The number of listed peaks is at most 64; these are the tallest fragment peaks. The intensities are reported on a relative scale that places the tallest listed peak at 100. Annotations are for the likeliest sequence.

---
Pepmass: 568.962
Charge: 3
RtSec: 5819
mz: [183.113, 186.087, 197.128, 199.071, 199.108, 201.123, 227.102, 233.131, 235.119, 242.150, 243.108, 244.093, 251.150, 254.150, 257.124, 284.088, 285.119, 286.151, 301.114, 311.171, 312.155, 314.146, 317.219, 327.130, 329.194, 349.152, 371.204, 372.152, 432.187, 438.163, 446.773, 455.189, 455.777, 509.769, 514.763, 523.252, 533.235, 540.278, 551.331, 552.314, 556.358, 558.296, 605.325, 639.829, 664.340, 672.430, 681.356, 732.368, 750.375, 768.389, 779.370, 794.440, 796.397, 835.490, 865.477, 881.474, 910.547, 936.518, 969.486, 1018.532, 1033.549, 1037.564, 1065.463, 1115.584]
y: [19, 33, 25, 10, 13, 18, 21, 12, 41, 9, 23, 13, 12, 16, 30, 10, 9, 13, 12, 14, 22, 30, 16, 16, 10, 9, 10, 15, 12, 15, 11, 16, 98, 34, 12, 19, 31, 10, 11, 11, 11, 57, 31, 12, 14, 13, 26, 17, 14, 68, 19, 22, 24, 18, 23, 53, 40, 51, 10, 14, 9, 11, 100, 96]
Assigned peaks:
mz,ion
1115.58,y_11
768.39,y_8
558.30,y_11^2+
881.47,y_9
509.77,y_10^2+
605.33,y_7
257.12,int ANA
314.15,int GANA
796.40,y_16^2+
243.11,int GAN
732.37,y_14^2+
317.22,y_3
1018.53,y_10
750.38,y_8-H2O
639.83,y_12^2+
242.15,b_3
349.15,int NAY
Assignment: LGANAYPHLYGGSSGLK (prob. 0.99)
Modified residues: none
Chemical formula: C77H117N21O23
Intensity explained: 36%
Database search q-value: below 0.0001
Source protein: Chlorosome protein E (csmE, Q46386)
Protein positions: 44-60

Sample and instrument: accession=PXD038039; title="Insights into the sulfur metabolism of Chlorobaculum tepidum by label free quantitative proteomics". The sample material stems from Chlorobaculum tepidum TLS. The sample: material: whole cell lysate; time: 40 hours post incubation. The digestion used trypsin. Fragmentation was done with HCD.